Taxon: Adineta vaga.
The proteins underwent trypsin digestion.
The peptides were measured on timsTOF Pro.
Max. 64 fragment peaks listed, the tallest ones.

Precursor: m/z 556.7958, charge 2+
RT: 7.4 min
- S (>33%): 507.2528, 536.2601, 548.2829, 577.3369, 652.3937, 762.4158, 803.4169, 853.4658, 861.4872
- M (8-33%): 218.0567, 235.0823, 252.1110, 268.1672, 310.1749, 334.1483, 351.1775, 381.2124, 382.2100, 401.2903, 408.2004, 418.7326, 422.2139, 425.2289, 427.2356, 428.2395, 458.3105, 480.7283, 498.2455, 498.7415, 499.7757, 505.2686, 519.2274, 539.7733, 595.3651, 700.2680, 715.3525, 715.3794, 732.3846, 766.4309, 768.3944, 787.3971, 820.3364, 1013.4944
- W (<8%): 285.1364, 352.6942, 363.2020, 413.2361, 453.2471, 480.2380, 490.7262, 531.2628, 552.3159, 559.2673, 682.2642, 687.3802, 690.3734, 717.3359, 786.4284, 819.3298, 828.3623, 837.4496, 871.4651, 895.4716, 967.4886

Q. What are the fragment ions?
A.
310.1749  y2 +YK
381.2124  y3 +A
577.3369  y5 +PV
762.4158  y7 +GQ
861.4872  y8 +V
499.7757  y9 2+ +H
252.1110  b2 +NH
351.1775  b3 +V
408.2004  b4 +G
536.2601  b5 +Q
732.3846  b7 +PV
803.4169  b8 +A
363.2020  y3-H2O
235.0823  b2-NH3
334.1483  b3-NH3
519.2274  b5-NH3
715.3525  b7-NH3
548.2829  precursor-NH3 2+
268.1672  internal PVA
382.2100  internal VGQP
422.2139  internal HVGQ

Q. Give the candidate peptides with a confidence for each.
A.
1) NHVGQPVAYK, 99%

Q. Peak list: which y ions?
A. y2, y3, y5, y7, y8 and y9.

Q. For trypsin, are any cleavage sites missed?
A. No missed cleavages.

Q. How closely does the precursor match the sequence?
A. The error is -0.4 ppm, given a calculated m/z of 556.7960.